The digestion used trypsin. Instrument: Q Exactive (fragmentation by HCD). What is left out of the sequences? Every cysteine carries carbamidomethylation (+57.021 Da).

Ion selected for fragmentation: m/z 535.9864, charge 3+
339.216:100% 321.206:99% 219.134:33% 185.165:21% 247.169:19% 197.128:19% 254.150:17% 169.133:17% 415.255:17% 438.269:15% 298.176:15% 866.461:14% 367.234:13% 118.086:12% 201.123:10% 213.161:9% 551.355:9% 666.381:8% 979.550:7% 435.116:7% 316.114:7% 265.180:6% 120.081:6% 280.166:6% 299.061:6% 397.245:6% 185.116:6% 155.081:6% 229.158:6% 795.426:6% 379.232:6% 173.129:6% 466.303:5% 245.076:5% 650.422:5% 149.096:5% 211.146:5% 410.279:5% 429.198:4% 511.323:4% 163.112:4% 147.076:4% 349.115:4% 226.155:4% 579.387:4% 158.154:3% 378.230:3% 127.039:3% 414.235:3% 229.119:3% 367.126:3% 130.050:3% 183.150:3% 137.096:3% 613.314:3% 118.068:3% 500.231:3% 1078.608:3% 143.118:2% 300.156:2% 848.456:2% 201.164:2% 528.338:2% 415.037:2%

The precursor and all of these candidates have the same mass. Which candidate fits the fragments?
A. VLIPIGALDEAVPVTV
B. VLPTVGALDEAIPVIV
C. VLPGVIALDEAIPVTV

Which one? C, VLPGVIALDEAIPVTV. The counts of b and y ions that match are 4 for A, 2 for B and 10 for C.

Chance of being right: 99%
Assignments:
118.09: y1
219.13: y2
415.26: y4
528.34: y5
213.16: b2
367.23: b4
466.30: b5
579.39: b6
650.42: b7
1078.61: b11
201.12: y2-H2O
397.25: y4-H2O
185.17: a2
254.15: internal-PGV
280.17: internal-PVT-H2O
298.18: internal-PVT
300.16: internal-ALD
316.11: internal-DEA
429.20: internal-ALDE
438.27: internal-PGVIA
551.36: internal-PGVIAL